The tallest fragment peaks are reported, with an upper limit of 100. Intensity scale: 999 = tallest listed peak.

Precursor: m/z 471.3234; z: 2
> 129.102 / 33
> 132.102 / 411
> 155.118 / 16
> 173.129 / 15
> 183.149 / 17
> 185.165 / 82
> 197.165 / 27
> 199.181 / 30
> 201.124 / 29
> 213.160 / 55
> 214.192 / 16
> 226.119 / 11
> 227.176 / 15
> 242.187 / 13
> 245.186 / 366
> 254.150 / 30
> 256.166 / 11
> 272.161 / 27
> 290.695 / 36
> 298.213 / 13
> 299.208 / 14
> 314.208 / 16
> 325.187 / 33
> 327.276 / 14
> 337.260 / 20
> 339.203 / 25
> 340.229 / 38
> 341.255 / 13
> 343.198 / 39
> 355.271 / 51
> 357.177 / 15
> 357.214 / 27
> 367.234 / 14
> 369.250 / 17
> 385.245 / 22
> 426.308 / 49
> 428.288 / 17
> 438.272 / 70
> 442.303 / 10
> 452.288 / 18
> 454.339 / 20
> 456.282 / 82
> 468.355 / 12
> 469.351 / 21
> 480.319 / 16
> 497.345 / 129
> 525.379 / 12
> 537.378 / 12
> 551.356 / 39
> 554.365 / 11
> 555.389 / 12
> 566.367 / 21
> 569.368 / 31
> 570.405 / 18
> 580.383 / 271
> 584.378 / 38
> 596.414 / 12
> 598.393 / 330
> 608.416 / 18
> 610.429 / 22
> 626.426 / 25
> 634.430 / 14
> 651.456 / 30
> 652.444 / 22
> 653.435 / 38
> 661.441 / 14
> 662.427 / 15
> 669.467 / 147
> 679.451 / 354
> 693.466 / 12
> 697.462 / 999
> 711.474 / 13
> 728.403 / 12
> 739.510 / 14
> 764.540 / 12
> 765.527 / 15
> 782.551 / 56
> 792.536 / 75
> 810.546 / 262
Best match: KLLAATVLL (99%)
Mods: none
Theoretical neutral mass: 940.6321 Da
Precursor error: +0.2 ppm
Matched intensity: 82%
Protein match: Apolipoprotein A-II (APOA2, P02652)
Measured neutral mass: 940.632 Da
Stretches of unproven order: K1-L2
Assigned peaks: 132.102 [y1], 173.129 [TV-CO internal], 185.165 [VL-CO internal], 201.124 [TV internal], 213.160 [VL internal], 214.192 [a2], 227.176 [y2-H2O], 242.187 [b2], 245.186 [y2], 254.150 [ATV-H2O internal], 256.166 [LAA internal], 272.161 [ATV internal], 290.695 [b6-H2O++], 298.213 [LLA internal], 314.208 [TVL internal], 327.276 [a3], 337.260 [b3-H2O], 340.229 [b7-H2O++], 343.198 [AATV internal], 355.271 [b3], 357.214 [LAAT internal], 369.250 [LLAA internal], 385.245 [ATVL internal], 426.308 [b4], 469.351 [a5], 480.319 [b5-NH3], 497.345 [b5], 569.368 [y6-H2O], 580.383 [b6-H2O], 598.393 [b6], 669.467 [a7], 679.451 [b7-H2O], 697.462 [b7], 782.551 [a8], 792.536 [b8-H2O], 810.546 [b8]

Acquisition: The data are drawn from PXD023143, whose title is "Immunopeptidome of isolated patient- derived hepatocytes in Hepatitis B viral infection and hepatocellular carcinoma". The sample is from Homo sapiens. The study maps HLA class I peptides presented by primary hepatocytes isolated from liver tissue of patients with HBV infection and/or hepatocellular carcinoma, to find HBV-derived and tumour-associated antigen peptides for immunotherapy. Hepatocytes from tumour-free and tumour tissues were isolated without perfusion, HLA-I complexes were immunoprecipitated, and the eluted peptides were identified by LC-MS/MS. Experimental condition: extract: HLA-I bound peptides (immunoprecipitation). Note that the peptides were measured with no protease digestion. Spectra were acquired by HCD fragmentation; the instrument was Orbitrap Fusion Lumos.